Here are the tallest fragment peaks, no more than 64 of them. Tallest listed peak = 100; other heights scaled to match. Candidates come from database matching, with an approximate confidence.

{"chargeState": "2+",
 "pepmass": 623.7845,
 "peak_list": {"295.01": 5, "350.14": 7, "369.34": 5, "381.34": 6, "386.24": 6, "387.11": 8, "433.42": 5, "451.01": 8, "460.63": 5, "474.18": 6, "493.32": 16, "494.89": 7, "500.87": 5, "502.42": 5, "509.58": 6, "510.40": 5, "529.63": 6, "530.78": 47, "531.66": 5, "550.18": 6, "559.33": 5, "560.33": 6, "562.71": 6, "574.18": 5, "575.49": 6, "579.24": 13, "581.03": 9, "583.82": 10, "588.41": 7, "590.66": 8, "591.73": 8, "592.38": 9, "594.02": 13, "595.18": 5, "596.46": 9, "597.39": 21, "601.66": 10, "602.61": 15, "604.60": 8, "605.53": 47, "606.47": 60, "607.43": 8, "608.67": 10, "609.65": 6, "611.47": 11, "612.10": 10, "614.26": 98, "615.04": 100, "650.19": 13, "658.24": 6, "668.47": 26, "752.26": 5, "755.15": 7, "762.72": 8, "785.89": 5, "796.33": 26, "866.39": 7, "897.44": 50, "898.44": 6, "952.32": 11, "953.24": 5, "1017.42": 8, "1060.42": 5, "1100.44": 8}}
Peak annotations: 381.34 is y3 | 597.39 is y5 | 668.47 is y6 | 796.33 is y7 | 897.44 is y8 | 1060.42 is y9 | 530.78 is y9(2+) | 350.14 is b3 | 579.24 is b5 | 650.19 is b6 | 866.39 is b8 | 1100.44 is b10 | 615.04 is p-H2O(2+) | 898.44 is y8 isotope
Interpretation: DAYTQADTYAK [very high]
Elemental formula: C54H79N13O21
Error: +2.5 ppm
Matched intensity: 38%
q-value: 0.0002

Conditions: Species in the dataset: Bathymodiolus thermophilus and Bathymodiolus azoricus. Experimental condition: material: gill tissue. The digesting enzyme was trypsin. Expect fragment mass errors of up to 0.5 m/z.